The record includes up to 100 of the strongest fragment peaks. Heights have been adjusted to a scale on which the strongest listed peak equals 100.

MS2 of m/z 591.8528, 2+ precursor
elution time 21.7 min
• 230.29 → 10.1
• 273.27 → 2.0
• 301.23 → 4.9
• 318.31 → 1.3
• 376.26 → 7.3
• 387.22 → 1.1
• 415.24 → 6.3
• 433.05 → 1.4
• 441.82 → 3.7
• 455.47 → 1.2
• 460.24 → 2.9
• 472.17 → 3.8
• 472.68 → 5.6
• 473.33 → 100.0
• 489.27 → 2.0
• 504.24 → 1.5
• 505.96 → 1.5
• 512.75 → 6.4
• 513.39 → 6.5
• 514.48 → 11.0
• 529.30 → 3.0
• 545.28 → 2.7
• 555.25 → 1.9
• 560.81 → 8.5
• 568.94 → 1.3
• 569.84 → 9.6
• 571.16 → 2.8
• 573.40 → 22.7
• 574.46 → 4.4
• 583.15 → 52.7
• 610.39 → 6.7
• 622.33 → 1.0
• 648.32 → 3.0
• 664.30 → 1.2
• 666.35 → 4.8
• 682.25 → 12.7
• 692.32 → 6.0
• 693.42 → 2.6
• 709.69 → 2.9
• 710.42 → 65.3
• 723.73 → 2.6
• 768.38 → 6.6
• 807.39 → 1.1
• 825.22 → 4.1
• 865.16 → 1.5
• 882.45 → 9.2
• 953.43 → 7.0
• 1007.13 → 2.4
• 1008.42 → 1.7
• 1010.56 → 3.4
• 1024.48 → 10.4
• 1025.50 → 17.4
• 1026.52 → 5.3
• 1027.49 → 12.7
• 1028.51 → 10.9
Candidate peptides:
  (+229.16)-ANGTHPK(+229.16) (secure)
Formula: C46[13C]8H89N13[15N]2O14
Error: -1.0 ppm
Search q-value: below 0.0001
Assignments: 376.26 = y1, 473.33 = y2, 610.39 = y3, 768.38 = y5, 882.45 = y6, 441.82 = y6++, 301.23 = b1, 415.24 = b2, 472.17 = b3, 573.40 = b4, 710.42 = b5, 807.39 = b6, 692.32 = b5-H2O, 387.22 = a2, 545.28 = a4, 583.15 = parent-H2O++, 574.46 = b4 isotope

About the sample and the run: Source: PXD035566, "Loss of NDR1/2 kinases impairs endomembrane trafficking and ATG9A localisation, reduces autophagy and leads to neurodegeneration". Origin (species): Mus musculus. Recorded for this sample: strain: C57BL/6J background; material: hippocampus; time: postnatal day 20; extract: total proteome (phospho-enrichment flow-through), high-pH reversed-phase fraction; tmt mix: 5 control and 5 Ndr1/2 double knockout hippocampi; fraction: high-pH fraction 4. Enzyme: trypsin. Setup: Orbitrap Eclipse, CID. Low-resolution MS/MS; allow 0.5 m/z on fragment masses.